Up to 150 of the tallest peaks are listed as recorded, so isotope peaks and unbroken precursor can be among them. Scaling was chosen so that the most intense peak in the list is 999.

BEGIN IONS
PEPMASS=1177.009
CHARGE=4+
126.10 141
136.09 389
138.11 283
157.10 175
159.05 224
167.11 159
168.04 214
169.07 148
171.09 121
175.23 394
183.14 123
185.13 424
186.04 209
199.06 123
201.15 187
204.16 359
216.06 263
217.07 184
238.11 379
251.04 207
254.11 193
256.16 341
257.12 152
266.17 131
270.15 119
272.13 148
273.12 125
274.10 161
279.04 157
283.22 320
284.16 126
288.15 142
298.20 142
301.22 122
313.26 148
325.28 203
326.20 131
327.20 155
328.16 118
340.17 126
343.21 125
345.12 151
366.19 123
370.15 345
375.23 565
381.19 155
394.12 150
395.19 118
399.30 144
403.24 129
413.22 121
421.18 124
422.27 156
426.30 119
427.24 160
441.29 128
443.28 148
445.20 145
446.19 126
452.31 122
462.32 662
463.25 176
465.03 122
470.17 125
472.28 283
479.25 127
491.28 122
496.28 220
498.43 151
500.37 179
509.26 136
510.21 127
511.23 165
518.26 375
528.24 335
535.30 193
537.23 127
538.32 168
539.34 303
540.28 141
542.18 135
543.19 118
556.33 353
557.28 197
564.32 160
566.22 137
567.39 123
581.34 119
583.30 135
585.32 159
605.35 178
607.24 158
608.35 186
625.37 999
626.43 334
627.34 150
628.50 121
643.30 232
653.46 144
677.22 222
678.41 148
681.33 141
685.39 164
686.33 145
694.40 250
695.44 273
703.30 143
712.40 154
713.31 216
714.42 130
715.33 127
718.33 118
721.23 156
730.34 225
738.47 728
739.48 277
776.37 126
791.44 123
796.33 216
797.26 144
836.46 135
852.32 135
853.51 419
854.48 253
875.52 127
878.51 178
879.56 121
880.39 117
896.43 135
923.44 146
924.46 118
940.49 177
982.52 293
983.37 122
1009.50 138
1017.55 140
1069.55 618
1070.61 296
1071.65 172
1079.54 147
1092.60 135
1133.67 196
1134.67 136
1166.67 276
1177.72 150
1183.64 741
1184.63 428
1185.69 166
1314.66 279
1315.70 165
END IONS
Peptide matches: none found

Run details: This sample is of Mus musculus origin. The experiment used Orbitrap Fusion Lumos as its mass spectrometer. The fragment scans are low resolution (about ±0.5 m/z).